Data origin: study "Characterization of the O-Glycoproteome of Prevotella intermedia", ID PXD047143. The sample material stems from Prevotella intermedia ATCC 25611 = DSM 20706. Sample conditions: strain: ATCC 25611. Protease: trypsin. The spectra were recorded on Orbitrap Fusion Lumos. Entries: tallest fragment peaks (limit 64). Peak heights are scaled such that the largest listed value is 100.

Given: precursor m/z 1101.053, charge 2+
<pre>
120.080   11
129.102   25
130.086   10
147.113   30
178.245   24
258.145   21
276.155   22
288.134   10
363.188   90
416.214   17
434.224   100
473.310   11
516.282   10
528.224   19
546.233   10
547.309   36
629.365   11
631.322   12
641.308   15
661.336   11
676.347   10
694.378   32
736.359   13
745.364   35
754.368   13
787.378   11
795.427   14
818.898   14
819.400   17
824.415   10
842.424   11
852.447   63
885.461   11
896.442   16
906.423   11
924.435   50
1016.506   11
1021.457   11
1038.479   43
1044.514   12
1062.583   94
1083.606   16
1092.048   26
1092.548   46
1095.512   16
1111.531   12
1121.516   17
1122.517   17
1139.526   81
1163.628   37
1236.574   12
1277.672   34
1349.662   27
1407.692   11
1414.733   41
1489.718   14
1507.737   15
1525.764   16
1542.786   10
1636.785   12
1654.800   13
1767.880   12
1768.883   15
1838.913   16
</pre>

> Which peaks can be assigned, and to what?
147.11 = y(1) +K, 276.16 = y(2) +E, 363.19 = y(3) +S, 434.22 = y(4) +A, 547.31 = y(5) +I, 694.38 = y(6) +F, 795.43 = y(7) +T, 852.45 = y(8) +G, 1062.58 = y(10) +PI, 1163.63 = y(11) +T, 1277.67 = y(12) +N, 1414.73 = y(13) +H, 1542.79 = y(14) +Q, 885.46 = y(17)(2+) +GGL, 1044.51 = y(20)(2+) +GTC[+57.0215], 546.23 = b(6), 787.38 = b(8) +LQ, 924.44 = b(9) +H, 1038.48 = b(10) +N, 1139.53 = b(11) +T, 1236.57 = b(12) +P, 1349.66 = b(13) +I, 1507.74 = b(15) +GT, 754.37 = b(15)(2+), 1654.80 = b(16) +F, 1767.88 = b(17) +I, 1838.91 = b(18) +A, 129.10 = y(1)-H2O, 130.09 = y(1)-NH3, 258.15 = y(2)-H2O, 416.21 = y(4)-H2O, 1525.76 = y(14)-NH3, 528.22 = b(6)-H2O, 641.31 = b(7)-H2O, 906.42 = b(9)-H2O, 1021.46 = b(10)-NH3, 1121.52 = b(11)-H2O, 1489.72 = b(15)-H2O, 745.36 = b(15)-H2O(2+), 1636.79 = b(16)-H2O, 818.90 = b(16)-H2O(2+), 896.44 = a(9), 1111.53 = a(11), 1092.05 = prec-H2O(2+), 1092.55 = prec-NH3(2+), 516.28 = PIGTF internal, 629.37 = PIGTFI internal, 120.08 = immonium F, 819.40 = b(16)-H2O(2+)+i, 1122.52 = b(11)-H2O+i, 1768.88 = b(17)+i

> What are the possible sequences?
- IGTC[+57.0215]GGLQHNTPIGTFIASEK [0.99]

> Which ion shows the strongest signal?
It is y(4) at m/z 434.224: the last 4 residues (ASEK), charge 1+.

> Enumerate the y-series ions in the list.
y1, y2, y3, y4, y5, y6, y7, y8, y10, y11, y12, y13, y14, y17 and y20.